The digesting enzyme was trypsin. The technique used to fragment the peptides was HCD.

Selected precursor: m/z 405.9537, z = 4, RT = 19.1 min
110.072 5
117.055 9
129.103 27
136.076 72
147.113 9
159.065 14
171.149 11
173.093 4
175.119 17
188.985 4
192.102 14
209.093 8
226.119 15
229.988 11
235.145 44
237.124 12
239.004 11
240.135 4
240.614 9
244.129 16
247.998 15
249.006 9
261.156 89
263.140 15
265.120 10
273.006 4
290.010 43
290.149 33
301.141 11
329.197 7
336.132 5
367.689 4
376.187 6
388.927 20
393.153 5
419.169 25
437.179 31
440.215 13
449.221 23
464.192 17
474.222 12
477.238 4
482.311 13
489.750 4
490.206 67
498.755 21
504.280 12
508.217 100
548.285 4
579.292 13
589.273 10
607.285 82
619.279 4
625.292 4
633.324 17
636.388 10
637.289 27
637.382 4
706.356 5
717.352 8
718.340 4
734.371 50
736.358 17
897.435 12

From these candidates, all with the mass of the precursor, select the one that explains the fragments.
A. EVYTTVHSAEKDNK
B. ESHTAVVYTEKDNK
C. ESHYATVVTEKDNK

B, ESHTAVVYTEKDNK. Matched ions (b and y): 5 for A, 12 for B and 7 for C.

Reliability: 0.99
What each peak is:
ion	m/z
H immonium	110.072
y1-H2O	129.103
Y immonium	136.076
y1	147.113
internal TA	173.093
internal VY-CO	235.145
internal YT-CO	237.124
y2-NH3	244.129
y2	261.156
internal VY	263.140
internal YT	265.120
b3-H2O	336.132
y6++	367.689
y3	376.187
b4-H2O	437.179
y7-H2O++	440.215
y7++	449.221
internal TEKD	474.222
y8-H2O++	489.750
y8++	498.755
y4	504.280
b5-H2O	508.217
y9++	548.285
b6-H2O	607.285
b6	625.292
y5	633.324
b7-H2O	706.356
y6-NH3	717.352
y6	734.371
y7	897.435